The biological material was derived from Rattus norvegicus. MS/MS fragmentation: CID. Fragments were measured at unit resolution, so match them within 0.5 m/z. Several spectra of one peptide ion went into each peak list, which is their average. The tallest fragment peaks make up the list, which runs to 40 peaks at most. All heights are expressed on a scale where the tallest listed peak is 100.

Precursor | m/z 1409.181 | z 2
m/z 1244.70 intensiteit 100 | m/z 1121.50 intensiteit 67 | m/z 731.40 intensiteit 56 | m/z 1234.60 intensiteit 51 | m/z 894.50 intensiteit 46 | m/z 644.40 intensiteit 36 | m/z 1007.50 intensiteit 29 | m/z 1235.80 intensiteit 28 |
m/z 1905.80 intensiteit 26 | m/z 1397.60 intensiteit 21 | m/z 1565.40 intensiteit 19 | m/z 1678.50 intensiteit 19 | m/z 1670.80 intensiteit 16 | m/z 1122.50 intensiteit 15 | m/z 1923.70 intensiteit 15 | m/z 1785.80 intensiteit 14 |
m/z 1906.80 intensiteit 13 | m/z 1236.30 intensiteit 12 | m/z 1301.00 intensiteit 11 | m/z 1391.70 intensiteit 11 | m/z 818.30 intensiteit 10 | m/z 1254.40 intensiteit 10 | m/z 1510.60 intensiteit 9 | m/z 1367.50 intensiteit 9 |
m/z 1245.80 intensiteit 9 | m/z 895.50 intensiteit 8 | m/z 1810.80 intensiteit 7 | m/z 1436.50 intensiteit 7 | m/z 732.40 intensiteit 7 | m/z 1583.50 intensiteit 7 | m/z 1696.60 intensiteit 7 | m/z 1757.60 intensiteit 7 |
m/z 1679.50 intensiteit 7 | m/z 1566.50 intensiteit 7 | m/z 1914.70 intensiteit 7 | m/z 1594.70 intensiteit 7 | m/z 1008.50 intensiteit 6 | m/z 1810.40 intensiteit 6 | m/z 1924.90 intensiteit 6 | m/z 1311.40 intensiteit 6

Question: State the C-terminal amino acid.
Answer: Lysine (K)

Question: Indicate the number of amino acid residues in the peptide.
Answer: A total of 24 residues.

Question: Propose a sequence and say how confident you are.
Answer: ESIPLEFSEDC[Carbamidomethyl]LYLNIYSPADLTK
Estimated confidence: 0.99

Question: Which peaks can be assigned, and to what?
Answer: 644.40 y6+, 731.40 y7+, 732.40 y7+ 13C, 894.50 y8+, 895.50 y8+ 13C, 1007.50 y9+, 1008.50 y9+ 13C, 1121.50 y10+, 1122.50 y10+ 13C, 1234.60 y11+, 1244.70 y21++, 1301.00 y22++, 1397.60 y12+, 1510.60 y13+, 1583.50 b13+, 1670.80 y14+, 1696.60 b14+, 1785.80 y15+, 1810.80 b15+, 1905.80 b16-H2O+, 1914.70 y16+, 1923.70 b16+

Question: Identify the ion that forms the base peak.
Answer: The signal at m/z 1244.70 corresponds to y21++, namely the last 21 residues (PLEFSEDCLYLNIYSPADLTK), charge 2+.

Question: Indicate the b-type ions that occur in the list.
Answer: b13, b14, b15 and b16.

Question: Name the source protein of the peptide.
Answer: Carboxylesterase 1C (Ces1c, P10959), residues 106 to 129.

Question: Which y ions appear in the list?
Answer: y6, y7, y8, y9, y10, y11, y12, y13, y14, y15, y16, y21 and y22.